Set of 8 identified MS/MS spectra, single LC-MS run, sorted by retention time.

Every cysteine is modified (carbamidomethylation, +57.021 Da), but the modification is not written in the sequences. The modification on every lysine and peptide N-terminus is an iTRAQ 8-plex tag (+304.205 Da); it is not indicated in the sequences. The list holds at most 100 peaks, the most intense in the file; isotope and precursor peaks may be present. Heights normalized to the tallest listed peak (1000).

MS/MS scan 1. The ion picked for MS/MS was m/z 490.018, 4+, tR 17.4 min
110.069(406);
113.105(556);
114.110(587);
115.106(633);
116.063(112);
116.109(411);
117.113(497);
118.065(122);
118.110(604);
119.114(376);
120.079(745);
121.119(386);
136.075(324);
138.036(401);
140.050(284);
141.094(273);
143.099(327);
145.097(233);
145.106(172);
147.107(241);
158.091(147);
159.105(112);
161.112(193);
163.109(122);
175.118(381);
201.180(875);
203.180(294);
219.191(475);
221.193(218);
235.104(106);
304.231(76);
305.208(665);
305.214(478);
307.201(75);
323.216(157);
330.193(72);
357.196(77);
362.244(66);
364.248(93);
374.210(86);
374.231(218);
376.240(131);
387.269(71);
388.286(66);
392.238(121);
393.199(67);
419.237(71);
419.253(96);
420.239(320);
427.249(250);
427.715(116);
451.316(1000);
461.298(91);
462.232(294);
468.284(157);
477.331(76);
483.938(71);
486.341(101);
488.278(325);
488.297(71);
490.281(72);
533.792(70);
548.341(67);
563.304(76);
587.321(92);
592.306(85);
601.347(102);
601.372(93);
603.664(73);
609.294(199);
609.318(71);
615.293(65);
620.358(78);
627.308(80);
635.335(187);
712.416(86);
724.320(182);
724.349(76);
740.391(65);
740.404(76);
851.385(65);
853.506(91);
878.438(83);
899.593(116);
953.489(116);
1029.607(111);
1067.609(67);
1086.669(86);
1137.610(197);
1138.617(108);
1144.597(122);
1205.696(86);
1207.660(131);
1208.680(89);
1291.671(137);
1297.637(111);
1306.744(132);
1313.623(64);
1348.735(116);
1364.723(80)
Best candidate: YKEGFDFSAER (0.90)
Annotated peaks:
* 175.12 = y(1)
* 462.23 = y(4)
* 609.29 = y(5)
* 724.32 = y(6)
* 468.28 = b(1)
* 1029.61 = b(3)
* 1348.74 = b(6)
* 158.09 = y(1)-17
* 136.08 = imm. Y
* 305.21 = tag ion
* 113.11 = tag reporter
* 114.11 = tag reporter
* 115.11 = tag reporter
* 116.11 = tag reporter
* 117.11 = tag reporter
* 118.11 = tag reporter
* 119.11 = tag reporter
* 121.12 = tag reporter

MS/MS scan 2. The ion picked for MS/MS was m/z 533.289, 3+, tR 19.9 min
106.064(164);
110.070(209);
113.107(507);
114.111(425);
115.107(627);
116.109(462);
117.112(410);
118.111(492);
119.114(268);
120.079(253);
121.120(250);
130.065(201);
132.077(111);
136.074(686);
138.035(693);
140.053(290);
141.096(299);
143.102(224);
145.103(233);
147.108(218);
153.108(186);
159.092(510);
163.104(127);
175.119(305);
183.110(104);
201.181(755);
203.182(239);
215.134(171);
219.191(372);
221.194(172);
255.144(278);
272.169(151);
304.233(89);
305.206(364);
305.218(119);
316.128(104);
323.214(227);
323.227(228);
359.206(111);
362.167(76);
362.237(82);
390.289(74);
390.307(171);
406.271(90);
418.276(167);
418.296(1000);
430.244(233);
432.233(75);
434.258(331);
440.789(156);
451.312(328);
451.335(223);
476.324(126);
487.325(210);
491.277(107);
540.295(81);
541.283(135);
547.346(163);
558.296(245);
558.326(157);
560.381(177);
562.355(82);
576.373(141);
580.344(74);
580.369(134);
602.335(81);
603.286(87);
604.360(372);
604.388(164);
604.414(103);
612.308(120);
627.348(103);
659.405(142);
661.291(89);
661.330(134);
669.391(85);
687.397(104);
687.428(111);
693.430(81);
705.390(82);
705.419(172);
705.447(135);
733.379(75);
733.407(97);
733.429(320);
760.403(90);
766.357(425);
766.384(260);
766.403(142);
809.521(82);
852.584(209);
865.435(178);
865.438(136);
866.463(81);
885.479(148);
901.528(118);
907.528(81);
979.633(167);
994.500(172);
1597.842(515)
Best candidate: LLCFTGTAASPR (0.90)
Annotated peaks:
* 175.12 = y(1)
* 272.17 = y(2)
* 359.21 = y(3)
* 430.24 = y(4)
* 602.34 = y(6)
* 760.40 = y(8)
* 418.30 = b(1)
* 255.14 = y(2)-17
* 390.31 = a(1)
* 113.11 = tag reporter
* 114.11 = tag reporter
* 115.11 = tag reporter
* 116.11 = tag reporter
* 117.11 = tag reporter
* 118.11 = tag reporter
* 119.11 = tag reporter
* 121.12 = tag reporter

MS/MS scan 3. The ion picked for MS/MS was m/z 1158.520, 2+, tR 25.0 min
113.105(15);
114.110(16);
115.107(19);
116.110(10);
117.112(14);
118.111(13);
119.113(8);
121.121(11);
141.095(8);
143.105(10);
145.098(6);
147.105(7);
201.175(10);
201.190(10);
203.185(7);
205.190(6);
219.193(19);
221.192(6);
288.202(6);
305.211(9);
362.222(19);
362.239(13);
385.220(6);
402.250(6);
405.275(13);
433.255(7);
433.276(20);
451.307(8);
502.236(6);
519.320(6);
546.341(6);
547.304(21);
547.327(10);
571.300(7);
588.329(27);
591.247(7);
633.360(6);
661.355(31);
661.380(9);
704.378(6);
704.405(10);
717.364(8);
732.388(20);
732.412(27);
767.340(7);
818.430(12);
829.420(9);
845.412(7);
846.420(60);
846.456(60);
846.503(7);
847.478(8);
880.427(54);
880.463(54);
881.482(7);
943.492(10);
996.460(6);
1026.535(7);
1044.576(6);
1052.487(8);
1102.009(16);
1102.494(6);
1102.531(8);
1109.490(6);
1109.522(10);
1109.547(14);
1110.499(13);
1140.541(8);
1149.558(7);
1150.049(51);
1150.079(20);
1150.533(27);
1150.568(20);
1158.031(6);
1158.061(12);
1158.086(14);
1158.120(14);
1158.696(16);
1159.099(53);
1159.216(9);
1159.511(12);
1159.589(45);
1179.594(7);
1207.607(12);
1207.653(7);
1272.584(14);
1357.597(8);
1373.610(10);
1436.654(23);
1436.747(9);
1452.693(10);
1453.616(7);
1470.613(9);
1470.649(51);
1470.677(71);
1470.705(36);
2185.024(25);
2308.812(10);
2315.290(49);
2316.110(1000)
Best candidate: GANNANPTYGGDYEWNRL (0.99)
Annotated peaks:
* 288.20 = y(2)
* 402.25 = y(3)
* 588.33 = y(4)
* 717.36 = y(5)
* 880.43 = y(6)
* 1052.49 = y(8)
* 1109.52 = y(9)
* 1272.58 = y(10)
* 1373.61 = y(11)
* 1470.68 = y(12)
* 362.24 = b(1)
* 433.28 = b(2)
* 547.30 = b(3)
* 661.36 = b(4)
* 732.39 = b(5)
* 846.46 = b(6)
* 943.49 = b(7)
* 1207.61 = b(9)
* 1436.65 = b(12)
* 2185.02 = b(17)
* 385.22 = y(3)-17
* 571.30 = y(4)-17
* 829.42 = b(6)-17
* 1026.54 = b(8)-18
* 405.28 = a(2)
* 519.32 = a(3)
* 704.41 = a(5)
* 1149.56 = precursor-18(2+)
* 1150.05 = precursor-17(2+)
* 2316.11 = precursor
* 591.25 = int. PTYGGD
* 113.11 = tag reporter
* 114.11 = tag reporter
* 115.11 = tag reporter
* 116.11 = tag reporter
* 117.11 = tag reporter
* 118.11 = tag reporter
* 119.11 = tag reporter
* 121.12 = tag reporter

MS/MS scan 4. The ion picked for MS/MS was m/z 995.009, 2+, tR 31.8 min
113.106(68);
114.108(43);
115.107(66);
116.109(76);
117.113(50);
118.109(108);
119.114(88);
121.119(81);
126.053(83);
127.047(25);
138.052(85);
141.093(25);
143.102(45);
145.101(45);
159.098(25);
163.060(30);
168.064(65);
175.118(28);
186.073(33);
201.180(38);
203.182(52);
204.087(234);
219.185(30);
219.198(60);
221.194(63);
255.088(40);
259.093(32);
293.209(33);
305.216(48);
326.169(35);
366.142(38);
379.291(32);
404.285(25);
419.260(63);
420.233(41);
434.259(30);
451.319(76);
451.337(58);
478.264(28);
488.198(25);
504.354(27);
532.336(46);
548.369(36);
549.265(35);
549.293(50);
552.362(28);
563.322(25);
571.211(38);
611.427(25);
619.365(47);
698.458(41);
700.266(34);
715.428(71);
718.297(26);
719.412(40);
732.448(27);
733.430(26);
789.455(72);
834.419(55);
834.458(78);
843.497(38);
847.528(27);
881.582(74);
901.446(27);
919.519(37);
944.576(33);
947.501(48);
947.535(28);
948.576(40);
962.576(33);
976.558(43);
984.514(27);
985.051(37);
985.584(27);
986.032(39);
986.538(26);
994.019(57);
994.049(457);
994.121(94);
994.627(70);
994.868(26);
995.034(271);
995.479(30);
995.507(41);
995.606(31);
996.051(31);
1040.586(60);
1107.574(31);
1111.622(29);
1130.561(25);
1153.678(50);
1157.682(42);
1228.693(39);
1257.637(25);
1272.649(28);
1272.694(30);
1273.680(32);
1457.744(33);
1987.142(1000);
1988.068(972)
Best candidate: NLSLGAEVFWAGQHR (0.90)
Annotated peaks:
* 175.12 = y(1)
* 901.45 = y(7)
* 1257.64 = y(11)
* 1457.74 = y(13)
* 419.26 = b(1)
* 532.34 = b(2)
* 619.37 = b(3)
* 732.45 = b(4)
* 715.43 = b(4)-17
* 843.50 = b(6)-17
* 504.35 = a(2)
* 986.03 = precursor-18(2+)
* 995.03 = precursor(2+)
* 113.11 = tag reporter
* 114.11 = tag reporter
* 115.11 = tag reporter
* 116.11 = tag reporter
* 117.11 = tag reporter
* 118.11 = tag reporter
* 119.11 = tag reporter
* 121.12 = tag reporter
* 986.54 = precursor-18(2+) isotope

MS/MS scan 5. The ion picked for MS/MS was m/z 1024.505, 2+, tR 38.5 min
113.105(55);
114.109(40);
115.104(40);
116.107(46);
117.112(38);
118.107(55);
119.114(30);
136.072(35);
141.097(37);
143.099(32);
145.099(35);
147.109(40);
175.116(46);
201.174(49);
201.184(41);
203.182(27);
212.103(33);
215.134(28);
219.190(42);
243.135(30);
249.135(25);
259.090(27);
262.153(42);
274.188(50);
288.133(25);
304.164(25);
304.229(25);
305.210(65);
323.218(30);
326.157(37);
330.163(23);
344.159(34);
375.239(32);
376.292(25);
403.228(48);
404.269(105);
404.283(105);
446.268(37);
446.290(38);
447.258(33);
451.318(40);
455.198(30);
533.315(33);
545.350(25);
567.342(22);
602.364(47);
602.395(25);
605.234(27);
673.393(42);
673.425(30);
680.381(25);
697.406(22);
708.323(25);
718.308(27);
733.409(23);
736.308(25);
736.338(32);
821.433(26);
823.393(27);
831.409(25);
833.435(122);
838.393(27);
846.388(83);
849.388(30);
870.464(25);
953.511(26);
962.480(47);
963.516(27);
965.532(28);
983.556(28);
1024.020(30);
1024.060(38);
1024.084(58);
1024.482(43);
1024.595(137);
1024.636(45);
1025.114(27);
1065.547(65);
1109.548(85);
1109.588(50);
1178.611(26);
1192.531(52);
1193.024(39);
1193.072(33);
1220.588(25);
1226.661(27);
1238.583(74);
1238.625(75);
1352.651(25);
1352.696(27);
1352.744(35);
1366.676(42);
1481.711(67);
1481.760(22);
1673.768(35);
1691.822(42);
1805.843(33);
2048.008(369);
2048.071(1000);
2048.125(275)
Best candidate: VYESSLLEFSADEVR (0.90)
Annotated peaks:
* 175.12 = y(1)
* 274.19 = y(2)
* 403.23 = y(3)
* 823.39 = y(7)
* 1178.61 = y(10)
* 1352.65 = y(12)
* 1481.71 = y(13)
* 404.28 = b(1)
* 567.34 = b(2)
* 870.46 = b(5)
* 965.53 = b(6)-18
* 376.29 = a(1)
* 305.21 = tag ion
* 113.11 = tag reporter
* 114.11 = tag reporter
* 115.10 = tag reporter
* 116.11 = tag reporter
* 117.11 = tag reporter
* 118.11 = tag reporter
* 119.11 = tag reporter

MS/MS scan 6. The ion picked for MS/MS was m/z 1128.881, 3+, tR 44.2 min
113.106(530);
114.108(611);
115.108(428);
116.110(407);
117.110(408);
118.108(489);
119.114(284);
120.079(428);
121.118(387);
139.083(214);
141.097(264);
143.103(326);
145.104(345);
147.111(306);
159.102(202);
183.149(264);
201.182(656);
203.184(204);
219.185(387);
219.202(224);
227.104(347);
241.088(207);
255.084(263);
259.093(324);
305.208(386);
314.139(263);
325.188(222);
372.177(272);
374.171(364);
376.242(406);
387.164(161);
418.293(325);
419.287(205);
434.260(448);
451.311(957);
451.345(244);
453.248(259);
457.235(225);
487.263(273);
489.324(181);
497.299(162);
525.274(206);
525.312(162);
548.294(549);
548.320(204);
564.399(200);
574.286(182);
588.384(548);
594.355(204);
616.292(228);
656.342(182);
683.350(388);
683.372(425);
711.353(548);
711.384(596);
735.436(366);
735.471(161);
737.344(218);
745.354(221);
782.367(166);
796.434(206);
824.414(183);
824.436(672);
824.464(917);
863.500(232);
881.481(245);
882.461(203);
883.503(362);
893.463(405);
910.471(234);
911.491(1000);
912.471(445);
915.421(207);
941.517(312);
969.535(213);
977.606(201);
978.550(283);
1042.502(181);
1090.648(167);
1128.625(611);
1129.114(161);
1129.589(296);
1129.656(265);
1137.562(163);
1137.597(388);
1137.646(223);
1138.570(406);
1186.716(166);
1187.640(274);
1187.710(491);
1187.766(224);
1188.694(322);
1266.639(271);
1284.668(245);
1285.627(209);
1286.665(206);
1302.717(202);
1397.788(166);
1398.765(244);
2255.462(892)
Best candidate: ENYISPEFLEEQVEADPINQFHK (0.99)
Annotated peaks:
* 451.31 = y(1)
* 588.38 = y(2)
* 735.44 = y(3)
* 863.50 = y(4)
* 1090.65 = y(6)
* 594.36 = y(7)(2+)
* 1302.72 = y(8)
* 434.26 = b(1)
* 548.29 = b(2)
* 711.35 = b(3)
* 824.44 = b(4)
* 911.49 = b(5)
* 1137.56 = b(7)
* 1284.67 = y(8)-18
* 893.46 = b(5)-18
* 1266.64 = b(8)-18
* 683.37 = a(3)
* 325.19 = int. PIN
* 372.18 = int. LEE
* 374.17 = int. PEF
* 616.29 = int. PEFLE
* 113.11 = tag reporter
* 114.11 = tag reporter
* 115.11 = tag reporter
* 116.11 = tag reporter
* 117.11 = tag reporter
* 118.11 = tag reporter
* 119.11 = tag reporter
* 121.12 = tag reporter

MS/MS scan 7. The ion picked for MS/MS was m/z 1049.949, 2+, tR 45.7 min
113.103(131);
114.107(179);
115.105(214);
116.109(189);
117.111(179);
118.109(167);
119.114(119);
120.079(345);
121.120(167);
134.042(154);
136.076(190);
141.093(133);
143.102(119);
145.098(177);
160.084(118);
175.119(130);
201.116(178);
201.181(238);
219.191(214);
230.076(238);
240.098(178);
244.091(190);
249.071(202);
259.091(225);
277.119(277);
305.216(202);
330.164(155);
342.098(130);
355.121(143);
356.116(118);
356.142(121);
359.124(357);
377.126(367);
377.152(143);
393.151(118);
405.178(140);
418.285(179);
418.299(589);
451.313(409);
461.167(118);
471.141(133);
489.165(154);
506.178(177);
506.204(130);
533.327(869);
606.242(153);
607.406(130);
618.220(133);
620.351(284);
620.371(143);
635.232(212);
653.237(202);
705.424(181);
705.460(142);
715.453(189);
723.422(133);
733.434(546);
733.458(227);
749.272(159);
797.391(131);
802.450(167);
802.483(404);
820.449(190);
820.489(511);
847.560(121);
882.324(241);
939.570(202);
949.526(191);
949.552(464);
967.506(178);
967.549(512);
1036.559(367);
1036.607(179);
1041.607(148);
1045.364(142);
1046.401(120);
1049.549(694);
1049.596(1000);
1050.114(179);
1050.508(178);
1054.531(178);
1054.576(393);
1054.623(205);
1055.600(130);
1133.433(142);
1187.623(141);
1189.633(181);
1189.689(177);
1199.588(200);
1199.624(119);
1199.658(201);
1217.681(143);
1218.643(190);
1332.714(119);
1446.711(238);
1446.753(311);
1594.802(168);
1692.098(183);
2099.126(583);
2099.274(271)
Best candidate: LDSLSFSYNNFEEDD (0.99)
Annotated peaks:
* 134.04 = y(1)
* 249.07 = y(2)
* 882.32 = y(7)
* 1045.36 = y(8)
* 418.30 = b(1)
* 533.33 = b(2)
* 620.35 = b(3)
* 733.43 = b(4)
* 967.55 = b(6)
* 1054.58 = b(7)
* 802.45 = b(5)-18
* 949.53 = b(6)-18
* 1036.56 = b(7)-18
* 1199.62 = b(8)-18
* 136.08 = imm. Y
* 113.10 = tag reporter
* 114.11 = tag reporter
* 115.11 = tag reporter
* 116.11 = tag reporter
* 117.11 = tag reporter
* 118.11 = tag reporter
* 119.11 = tag reporter
* 121.12 = tag reporter

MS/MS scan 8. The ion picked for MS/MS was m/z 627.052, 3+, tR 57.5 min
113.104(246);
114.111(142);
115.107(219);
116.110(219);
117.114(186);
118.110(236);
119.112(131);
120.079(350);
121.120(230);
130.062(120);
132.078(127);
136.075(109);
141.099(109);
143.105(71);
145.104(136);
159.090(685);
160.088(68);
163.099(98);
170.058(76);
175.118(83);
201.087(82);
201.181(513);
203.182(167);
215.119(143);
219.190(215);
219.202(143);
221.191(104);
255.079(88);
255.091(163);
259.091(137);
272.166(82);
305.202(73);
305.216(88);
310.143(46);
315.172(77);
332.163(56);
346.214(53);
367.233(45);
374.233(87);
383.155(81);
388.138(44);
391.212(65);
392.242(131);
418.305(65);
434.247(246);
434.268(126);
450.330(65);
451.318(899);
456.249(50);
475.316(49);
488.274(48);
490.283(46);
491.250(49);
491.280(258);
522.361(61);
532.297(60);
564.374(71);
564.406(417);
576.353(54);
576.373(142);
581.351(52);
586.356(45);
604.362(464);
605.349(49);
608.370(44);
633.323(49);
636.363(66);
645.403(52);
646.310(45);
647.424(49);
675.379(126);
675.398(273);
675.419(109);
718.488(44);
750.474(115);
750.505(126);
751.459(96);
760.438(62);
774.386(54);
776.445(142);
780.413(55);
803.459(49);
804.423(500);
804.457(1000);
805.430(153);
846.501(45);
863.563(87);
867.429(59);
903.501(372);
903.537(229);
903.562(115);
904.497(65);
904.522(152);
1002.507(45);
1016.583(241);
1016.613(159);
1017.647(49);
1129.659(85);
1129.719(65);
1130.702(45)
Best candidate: EGLAEVLLWLK (0.99)
Annotated peaks:
* 451.32 = y(1)
* 564.41 = y(2)
* 750.47 = y(3)
* 863.56 = y(4)
* 434.25 = b(1)
* 491.28 = b(2)
* 604.36 = b(3)
* 675.40 = b(4)
* 804.42 = b(5)
* 903.50 = b(6)
* 1016.58 = b(7)
* 1129.66 = b(8)
* 367.23 = y(3)-17(2+)
* 586.36 = b(3)-18
* 576.37 = a(3)
* 776.45 = a(5)
* 159.09 = imm. W
* 113.10 = tag reporter
* 114.11 = tag reporter
* 115.11 = tag reporter
* 116.11 = tag reporter
* 117.11 = tag reporter
* 118.11 = tag reporter
* 119.11 = tag reporter
* 121.12 = tag reporter
* 805.43 = b(5) isotope
* 904.50 = b(6) isotope

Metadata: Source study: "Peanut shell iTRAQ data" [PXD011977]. The sample was taken from Arachis hypogaea. Experimental condition: run type: fraction series; material: shell; extract: high-pH reversed-phase peptide fraction; itraq channels: mixed treatment conditions. Protein cleavage by trypsin. MS instrument: TripleTOF 5600.